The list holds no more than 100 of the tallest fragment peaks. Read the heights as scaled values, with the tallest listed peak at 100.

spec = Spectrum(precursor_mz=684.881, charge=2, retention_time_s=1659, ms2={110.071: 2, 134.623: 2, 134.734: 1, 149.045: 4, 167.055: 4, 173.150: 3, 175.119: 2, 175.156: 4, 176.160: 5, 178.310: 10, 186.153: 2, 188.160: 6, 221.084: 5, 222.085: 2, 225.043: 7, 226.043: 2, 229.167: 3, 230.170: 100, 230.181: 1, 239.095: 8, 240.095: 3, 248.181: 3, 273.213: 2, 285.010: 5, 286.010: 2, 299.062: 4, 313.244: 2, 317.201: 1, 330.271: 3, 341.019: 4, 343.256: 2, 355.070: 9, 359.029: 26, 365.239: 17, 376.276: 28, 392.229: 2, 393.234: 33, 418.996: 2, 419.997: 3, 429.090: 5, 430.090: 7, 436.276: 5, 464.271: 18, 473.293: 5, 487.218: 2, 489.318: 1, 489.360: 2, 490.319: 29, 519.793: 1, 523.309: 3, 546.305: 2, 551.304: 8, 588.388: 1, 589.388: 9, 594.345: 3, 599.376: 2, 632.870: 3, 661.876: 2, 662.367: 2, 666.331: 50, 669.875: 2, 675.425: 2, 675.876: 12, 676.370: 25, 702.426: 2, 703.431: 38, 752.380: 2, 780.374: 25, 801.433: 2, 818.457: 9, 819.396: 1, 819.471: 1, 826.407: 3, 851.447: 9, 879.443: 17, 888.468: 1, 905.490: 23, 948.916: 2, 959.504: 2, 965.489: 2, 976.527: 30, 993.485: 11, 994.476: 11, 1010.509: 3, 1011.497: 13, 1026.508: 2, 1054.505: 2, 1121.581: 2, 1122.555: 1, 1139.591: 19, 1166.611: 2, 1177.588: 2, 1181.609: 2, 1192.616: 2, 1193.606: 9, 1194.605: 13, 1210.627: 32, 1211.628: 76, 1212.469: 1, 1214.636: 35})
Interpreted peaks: y(1) +K[TMT6plex] 376.28, y(2) +N 490.32, y(3) +V 589.39, y(4) +N 703.43, y(5) +D 818.46, y(6) +S 905.49, y(7) +A 976.53, b(1) +[TMT6plex]-Y 393.23, b(2) +A 464.27, b(3) +S 551.30, b(4) +D 666.33, b(5) +N 780.37, b(6) +V 879.44, b(7) +N 993.49, y(2)-NH3 473.29, y(5)-NH3 801.43, y(6)-NH3 888.47, y(7)-NH3 959.50, a(1) 365.24, a(2) 436.28, a(3) 523.31, a(5) 752.38, a(6) 851.45, a(7) 965.49, parent-H2O++ 675.88, parent-NH3++ 676.37, cleaved tag 230.17
Candidates:
1. [TMT6plex]-YASDNVNK[TMT6plex] | 99%
Modifications: a TMT 6/10/11-plex tag on the N-terminus and a TMT 6/10/11-plex tag on K8
Molecular formula: C54[13C]8H99N13[15N]2O19
Cleavages seen: 7 of 7
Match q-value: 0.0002
Observed mass: 1367.747 Da

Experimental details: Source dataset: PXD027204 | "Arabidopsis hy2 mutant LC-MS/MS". Taxon: Arabidopsis thaliana. Recorded for this sample: strain: Col-4; material: seedlings; genotype: wild type; medium: half-strength Murashige and Skoog, 1% sucrose, agar; fraction: 5. Protein cleavage by trypsin. MS instrument: Orbitrap Fusion Lumos | fragmentation: HCD.